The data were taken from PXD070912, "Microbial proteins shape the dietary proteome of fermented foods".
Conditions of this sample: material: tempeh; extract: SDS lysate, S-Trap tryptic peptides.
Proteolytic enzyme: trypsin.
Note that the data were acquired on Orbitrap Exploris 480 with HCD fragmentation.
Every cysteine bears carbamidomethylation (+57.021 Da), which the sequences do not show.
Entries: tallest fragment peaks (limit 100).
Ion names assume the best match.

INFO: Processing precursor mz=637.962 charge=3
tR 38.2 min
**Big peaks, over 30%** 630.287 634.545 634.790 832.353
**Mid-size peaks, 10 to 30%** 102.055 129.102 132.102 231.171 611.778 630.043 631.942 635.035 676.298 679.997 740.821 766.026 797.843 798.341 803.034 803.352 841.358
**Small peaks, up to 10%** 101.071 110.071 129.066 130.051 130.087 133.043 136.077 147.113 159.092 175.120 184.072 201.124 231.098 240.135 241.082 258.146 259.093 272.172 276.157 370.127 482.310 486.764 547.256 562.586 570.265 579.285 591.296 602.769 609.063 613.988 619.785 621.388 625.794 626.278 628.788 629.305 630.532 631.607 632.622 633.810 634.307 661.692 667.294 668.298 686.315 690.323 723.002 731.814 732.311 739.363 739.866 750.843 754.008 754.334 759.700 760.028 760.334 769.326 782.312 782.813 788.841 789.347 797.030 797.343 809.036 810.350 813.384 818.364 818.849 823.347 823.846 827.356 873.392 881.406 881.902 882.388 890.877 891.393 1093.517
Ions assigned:
132.10 → y1 +L
231.17 → y2 +V
547.26 → b9²⁺
611.78 → b10²⁺ +E
676.30 → b11²⁺ +E
740.82 → b12²⁺ +E
769.33 → b13²⁺ +G
797.84 → b14²⁺ +G
841.36 → b15²⁺ +S
240.14 → b2-NH3
602.77 → b10-H2O²⁺
667.29 → b11-H2O²⁺
731.81 → b12-H2O²⁺
732.31 → b12-NH3²⁺
788.84 → b14-H2O²⁺
832.35 → b15-H2O²⁺
882.39 → b16-NH3²⁺
101.07 → immonium Q
102.06 → immonium E
110.07 → immonium H
789.35 → b14-H2O²⁺ iso1
798.34 → b14²⁺ iso1
Best hit: KQGQHQQEEEEEGGSVL
Confidence in the match: very high, 99%
Theoretical neutral mass: 1910.8606 Da
Explained intensity: 31%
Bonds covered: 8 of 16
Measured neutral mass: 1910.864 Da
Termini: one end was not made by the enzyme
Order not shown by the fragments: K1-E9